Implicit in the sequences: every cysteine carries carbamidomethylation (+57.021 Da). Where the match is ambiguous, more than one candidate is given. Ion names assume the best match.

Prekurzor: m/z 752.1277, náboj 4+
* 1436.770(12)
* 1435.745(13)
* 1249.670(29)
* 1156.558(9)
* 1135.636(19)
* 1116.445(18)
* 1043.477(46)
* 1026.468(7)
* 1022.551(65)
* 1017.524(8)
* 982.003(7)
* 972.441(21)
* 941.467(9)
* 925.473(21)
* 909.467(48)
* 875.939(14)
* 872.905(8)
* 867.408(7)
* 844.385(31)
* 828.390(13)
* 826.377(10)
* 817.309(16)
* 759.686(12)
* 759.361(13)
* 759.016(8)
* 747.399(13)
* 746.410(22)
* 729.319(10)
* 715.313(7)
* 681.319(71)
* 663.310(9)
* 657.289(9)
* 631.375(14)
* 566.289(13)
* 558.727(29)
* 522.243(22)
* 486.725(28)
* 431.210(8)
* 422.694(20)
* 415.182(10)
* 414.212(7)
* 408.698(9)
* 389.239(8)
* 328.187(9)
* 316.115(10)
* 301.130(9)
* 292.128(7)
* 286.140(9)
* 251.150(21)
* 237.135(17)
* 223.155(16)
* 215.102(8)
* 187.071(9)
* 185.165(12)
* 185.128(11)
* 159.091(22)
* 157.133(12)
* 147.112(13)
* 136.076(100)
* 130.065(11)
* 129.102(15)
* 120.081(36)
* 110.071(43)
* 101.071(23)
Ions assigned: 101.071: Imm-Q, 110.071: Imm-H, 136.076: Imm-Y, 157.133: int AI-CO, 159.091: Imm-W, 185.128: int AI, 187.071: int DA, 215.102: int VD, 237.135: b2, 286.140: int VDA, 292.128: int YQ, 316.115: int DAE, 328.187: int IVD, 389.239: y3, 415.182: int VDAE, 422.694: b7^2+, 486.725: b8^2+, 522.243: b9^2+, 566.289: b5, 663.310: b6-H2O, 681.319: b6, 826.377: b7-H2O, 844.385: b7, 875.939: y14^2+, 925.473: y15^2+, 972.441: b8, 1017.524: y17^2+, 1026.468: b9-NH3, 1043.477: b9, 1156.558: b10
Possible peptides:
  VHTVEDYQAIVDAEWN[+0.9840]ILYDKLEKI (confidence 0.90)
Chemical formula: C138H209N31O44 | Calculated monoisotopic mass: 3004.5070 Da | Error: -8.4 ppm | Bonds covered: 9 of 24 | Protein: T-complex protein 1 subunit eta (CCT7, Q99832) | Organism: Homo sapiens | Measured neutral mass: 3004.482 Da

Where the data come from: Sample species: Homo sapiens. Sample details: extract: K-GG peptide immunoprecipitation; dose: 15 mg protein input. The fragmentation method was HCD.